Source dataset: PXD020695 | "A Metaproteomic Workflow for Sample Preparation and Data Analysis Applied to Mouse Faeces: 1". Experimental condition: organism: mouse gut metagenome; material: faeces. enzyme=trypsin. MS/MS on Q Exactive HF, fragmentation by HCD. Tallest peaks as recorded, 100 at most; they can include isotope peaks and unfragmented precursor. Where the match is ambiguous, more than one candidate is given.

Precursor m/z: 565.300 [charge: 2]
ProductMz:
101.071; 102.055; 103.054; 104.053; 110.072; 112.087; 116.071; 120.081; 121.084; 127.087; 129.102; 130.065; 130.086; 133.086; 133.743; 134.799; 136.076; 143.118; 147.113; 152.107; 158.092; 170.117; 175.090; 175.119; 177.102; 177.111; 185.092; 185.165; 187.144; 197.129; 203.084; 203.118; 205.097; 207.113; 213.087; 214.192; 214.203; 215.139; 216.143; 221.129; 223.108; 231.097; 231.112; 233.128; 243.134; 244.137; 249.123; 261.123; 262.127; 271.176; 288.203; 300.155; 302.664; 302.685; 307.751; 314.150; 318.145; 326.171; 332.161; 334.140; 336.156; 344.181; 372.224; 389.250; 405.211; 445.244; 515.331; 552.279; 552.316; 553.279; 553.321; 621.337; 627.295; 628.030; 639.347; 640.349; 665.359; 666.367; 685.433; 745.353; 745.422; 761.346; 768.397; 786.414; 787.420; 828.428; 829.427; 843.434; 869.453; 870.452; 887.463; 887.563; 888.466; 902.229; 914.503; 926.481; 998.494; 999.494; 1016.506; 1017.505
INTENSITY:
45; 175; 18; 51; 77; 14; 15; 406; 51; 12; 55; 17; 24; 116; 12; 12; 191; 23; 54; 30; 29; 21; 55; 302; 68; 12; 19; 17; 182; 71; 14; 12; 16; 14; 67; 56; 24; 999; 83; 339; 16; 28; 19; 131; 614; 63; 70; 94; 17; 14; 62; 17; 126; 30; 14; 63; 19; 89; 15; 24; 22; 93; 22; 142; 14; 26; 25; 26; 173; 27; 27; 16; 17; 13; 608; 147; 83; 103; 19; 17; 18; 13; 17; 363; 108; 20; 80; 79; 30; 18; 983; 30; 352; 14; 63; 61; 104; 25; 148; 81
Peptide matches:
  LETFSYTLR (99%)
PTMs: none | Theoretical neutral mass: 1128.5815 Da | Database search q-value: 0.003 | Precursor neutral mass: 1128.585 Da | Order not shown by the fragments: none
Explained peaks: 102.055 = E immonium | 112.087 = R-17 immonium | 120.081 = F immonium | 121.084 = F immonium isotope | 136.076 = Y immonium | 158.092 = y1-17 | 175.119 = y1 | 213.087 = internal-ET-18 | 215.139 = a2 | 216.143 = a2 isotope | 221.129 = internal-TF-28 | 231.097 = internal-ET | 231.112 = internal-TF-18 | 243.134 = b2 | 244.137 = b2 isotope | 249.123 = internal-TF | 271.176 = y2-17 | 288.203 = y2 | 318.145 = internal-TFS-18 | 326.171 = b3-18 | 336.156 = internal-TFS | 344.181 = b3 | 372.224 = y3-17 | 389.250 = y3 | 552.316 = y4 | 553.321 = y4 isotope | 621.337 = y5-18 | 639.347 = y5 | 640.349 = y5 isotope | 768.397 = y6-18 | 786.414 = y6 | 787.420 = y6 isotope | 869.453 = y7-18 | 870.452 = y7-18 isotope | 887.463 = y7 | 888.466 = y7 isotope | 998.494 = y8-18 | 999.494 = y8-18 isotope | 1016.506 = y8 | 1017.505 = y8 isotope